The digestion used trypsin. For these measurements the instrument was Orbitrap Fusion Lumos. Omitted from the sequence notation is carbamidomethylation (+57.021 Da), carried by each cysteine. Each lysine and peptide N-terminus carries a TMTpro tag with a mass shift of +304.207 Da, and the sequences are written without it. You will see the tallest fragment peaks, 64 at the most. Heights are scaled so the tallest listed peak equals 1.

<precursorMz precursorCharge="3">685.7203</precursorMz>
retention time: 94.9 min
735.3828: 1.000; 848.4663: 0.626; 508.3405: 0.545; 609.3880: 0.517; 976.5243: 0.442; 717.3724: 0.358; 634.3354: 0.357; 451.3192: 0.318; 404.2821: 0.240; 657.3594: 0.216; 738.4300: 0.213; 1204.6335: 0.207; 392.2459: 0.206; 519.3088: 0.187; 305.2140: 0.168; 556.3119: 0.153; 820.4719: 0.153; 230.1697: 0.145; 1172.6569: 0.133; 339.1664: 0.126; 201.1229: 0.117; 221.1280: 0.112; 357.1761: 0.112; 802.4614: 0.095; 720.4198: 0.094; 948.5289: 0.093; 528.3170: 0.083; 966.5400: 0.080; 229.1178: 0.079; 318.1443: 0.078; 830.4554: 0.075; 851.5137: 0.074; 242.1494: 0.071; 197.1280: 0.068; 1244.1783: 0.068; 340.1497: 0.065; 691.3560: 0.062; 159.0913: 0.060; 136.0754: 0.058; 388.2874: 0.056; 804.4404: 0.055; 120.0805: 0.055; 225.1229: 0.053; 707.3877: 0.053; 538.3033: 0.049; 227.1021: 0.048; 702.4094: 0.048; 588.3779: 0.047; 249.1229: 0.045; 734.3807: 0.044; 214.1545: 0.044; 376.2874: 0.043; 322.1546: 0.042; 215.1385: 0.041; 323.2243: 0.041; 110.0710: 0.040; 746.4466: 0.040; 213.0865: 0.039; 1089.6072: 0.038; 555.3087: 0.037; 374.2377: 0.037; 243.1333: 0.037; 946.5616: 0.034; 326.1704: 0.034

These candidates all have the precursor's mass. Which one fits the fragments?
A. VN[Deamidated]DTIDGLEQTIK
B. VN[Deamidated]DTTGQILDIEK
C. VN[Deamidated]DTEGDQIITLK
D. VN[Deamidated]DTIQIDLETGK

The peptide is VN[Deamidated]DTIQIDLETGK (D). Count of matched b and y ions: 6 for A, 5 for B, 5 for C and 14 for D.

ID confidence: 0.99
Ions assigned: y1 at 451.3192, y2 at 508.3405, y3 at 609.3880, y4 at 738.4300, y5 at 851.5137, y6 at 966.5400, b1 at 404.2821, b2 at 519.3088, b3 at 634.3354, b4 at 735.3828, b5 at 848.4663, b6 at 976.5243, b7 at 1089.6072, b8 at 1204.6335, y4-18 at 720.4198, y6-18 at 948.5289, y10-18(2+) at 702.4094, b4-18 at 717.3724, b5-18 at 830.4554, a1 at 376.2874, a4 at 707.3877, a5 at 820.4719, int(TI-18) at 197.1280, int(ID-28) at 201.1229, int(IQ-28) at 214.1545, int(TI) at 215.1385, int(LE-18) at 225.1229, int(ID) at 229.1178, int(IQ) at 242.1494, int(LE) at 243.1333, int(QID) at 357.1761, whole tag at 305.2140